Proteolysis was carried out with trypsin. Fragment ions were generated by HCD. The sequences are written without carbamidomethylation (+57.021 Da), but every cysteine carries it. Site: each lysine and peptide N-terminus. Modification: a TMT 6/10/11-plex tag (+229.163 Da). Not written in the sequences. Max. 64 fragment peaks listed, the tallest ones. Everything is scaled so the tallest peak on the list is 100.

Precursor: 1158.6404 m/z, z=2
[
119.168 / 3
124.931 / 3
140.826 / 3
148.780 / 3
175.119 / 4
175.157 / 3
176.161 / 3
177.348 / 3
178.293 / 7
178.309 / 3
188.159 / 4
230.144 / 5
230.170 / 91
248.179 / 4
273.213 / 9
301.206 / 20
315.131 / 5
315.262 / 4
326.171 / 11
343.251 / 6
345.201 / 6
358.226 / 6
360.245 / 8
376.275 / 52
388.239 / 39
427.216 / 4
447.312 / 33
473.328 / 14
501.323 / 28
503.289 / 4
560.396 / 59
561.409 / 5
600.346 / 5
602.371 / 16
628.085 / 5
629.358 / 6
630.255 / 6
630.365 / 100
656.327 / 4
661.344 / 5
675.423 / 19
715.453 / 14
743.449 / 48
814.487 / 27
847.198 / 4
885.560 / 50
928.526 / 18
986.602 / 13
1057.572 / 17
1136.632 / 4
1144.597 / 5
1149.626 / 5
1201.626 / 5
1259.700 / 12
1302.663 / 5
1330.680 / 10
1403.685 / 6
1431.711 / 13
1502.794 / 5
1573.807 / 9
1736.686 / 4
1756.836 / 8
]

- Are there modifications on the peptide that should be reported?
  None.

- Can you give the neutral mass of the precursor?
  M = (m/z − 1.00728) × 2 = 2315.266 Da.

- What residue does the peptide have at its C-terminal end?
  Lysine (K)

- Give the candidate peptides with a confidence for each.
    ASIEIANESGETPLDIAK - 99%

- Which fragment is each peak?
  {"630.37": "b4", "230.17": "cleaved tag", "560.40": "y3", "376.28": "y1", "885.56": "y6", "743.45": "b5", "388.24": "b2", "447.31": "y2", "501.32": "b3", "814.49": "b6", "301.21": "b1", "675.42": "y4", "928.53": "b7", "1057.57": "b8", "602.37": "a4", "715.45": "a5", "473.33": "a3", "986.60": "y7", "1431.71": "b12", "1259.70": "y10", "326.17": "internal PLD", "273.21": "a1", "360.25": "a2", "1502.79": "y12", "1201.63": "b10", "1144.60": "b9", "1149.63": "p-H2O++", "315.13": "internal ANE", "427.22": "internal TPLD"}